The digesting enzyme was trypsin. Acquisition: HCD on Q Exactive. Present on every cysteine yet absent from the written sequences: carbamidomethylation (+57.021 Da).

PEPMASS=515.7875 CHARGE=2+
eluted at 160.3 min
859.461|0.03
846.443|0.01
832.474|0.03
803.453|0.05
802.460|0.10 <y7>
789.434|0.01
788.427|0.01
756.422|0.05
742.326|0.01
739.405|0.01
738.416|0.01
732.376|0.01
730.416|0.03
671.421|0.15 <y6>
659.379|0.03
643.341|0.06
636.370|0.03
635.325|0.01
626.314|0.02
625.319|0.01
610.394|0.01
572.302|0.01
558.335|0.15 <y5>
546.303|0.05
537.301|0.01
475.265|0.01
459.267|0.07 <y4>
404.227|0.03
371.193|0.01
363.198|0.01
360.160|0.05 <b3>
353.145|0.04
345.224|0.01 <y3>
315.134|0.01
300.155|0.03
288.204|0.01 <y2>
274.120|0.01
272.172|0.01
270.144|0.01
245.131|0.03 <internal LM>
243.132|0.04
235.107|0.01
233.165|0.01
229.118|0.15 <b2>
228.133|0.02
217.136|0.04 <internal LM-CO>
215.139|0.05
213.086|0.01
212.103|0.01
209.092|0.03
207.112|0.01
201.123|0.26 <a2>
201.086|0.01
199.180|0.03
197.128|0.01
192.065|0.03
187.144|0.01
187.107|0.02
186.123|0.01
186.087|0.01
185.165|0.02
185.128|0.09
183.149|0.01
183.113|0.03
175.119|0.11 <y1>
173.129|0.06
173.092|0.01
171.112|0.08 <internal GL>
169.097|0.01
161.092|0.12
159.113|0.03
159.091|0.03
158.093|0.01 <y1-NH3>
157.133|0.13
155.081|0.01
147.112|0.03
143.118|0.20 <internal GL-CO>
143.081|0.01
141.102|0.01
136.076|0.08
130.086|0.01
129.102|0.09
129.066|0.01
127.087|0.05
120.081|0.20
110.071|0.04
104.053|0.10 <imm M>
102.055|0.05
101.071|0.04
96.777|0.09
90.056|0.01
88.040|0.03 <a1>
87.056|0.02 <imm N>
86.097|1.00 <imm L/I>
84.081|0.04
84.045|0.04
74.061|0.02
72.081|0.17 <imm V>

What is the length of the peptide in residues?
Residue count: 9.

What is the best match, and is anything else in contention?
DLMLVNGLR (prob. 0.99)

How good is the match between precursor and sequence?
Calculated m/z 515.7893 implies an error of -3.5 ppm.

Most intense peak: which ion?
The ion imm L/I accounts for m/z 86.097: the immonium ion of leucine or isoleucine.